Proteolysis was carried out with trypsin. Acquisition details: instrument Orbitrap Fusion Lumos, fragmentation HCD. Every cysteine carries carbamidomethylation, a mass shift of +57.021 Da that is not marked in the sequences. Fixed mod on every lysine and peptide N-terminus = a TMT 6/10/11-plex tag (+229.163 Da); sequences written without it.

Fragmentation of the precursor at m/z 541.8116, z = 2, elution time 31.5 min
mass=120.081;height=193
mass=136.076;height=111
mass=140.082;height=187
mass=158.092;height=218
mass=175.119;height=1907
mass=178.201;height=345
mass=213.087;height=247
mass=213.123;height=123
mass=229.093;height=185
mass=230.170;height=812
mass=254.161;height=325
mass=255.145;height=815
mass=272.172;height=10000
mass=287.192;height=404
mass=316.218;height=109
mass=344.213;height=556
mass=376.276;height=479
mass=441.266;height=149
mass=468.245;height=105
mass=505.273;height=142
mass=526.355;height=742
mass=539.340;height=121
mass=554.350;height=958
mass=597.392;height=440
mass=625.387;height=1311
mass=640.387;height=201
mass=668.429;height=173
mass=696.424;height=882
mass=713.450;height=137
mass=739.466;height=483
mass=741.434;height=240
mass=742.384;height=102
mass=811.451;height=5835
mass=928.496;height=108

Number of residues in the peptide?
Residue count: 9.

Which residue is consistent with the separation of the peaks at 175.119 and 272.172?
Between the peaks lies a gap of 97.053, matching proline (P), for which the residue mass is 97.053.

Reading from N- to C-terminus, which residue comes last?
R, that is, arginine.

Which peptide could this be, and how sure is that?
GGPLAADPR 0.99

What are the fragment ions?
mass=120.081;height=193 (none)
mass=136.076;height=111 (none)
mass=140.082;height=187 (none)
mass=158.092;height=218 (y1-NH3+)
mass=175.119;height=1907 (y1+)
mass=178.201;height=345 (none)
mass=213.087;height=247 (internal DP)
mass=213.123;height=123 (none)
mass=229.093;height=185 (none)
mass=230.170;height=812 (cleaved tag)
mass=254.161;height=325 (y2-H2O+)
mass=255.145;height=815 (y2-NH3+)
mass=272.172;height=10000 (y2+)
mass=287.192;height=404 (b1+)
mass=316.218;height=109 (a2+)
mass=344.213;height=556 (b2+)
mass=376.276;height=479 (none)
mass=441.266;height=149 (b3+)
mass=468.245;height=105 (internal PLAAD)
mass=505.273;height=142 (none)
mass=526.355;height=742 (a4+)
mass=539.340;height=121 (none)
mass=554.350;height=958 (b4+)
mass=597.392;height=440 (a5+)
mass=625.387;height=1311 (b5+)
mass=640.387;height=201 (none)
mass=668.429;height=173 (a6+)
mass=696.424;height=882 (b6+)
mass=713.450;height=137 (none)
mass=739.466;height=483 (none)
mass=741.434;height=240 (none)
mass=742.384;height=102 (none)
mass=811.451;height=5835 (b7+)
mass=928.496;height=108 (none)

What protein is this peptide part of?
Cleavage stimulation factor subunit 2 tau variant (Cstf2t, Q8C7E9), residues 391 to 399.

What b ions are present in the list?
b1, b2, b3, b4, b5, b6 and b7.

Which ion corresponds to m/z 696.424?
The peak at m/z 696.424 is the ion b6+, which here means the first 6 residues (GGPLAA), charge 1+.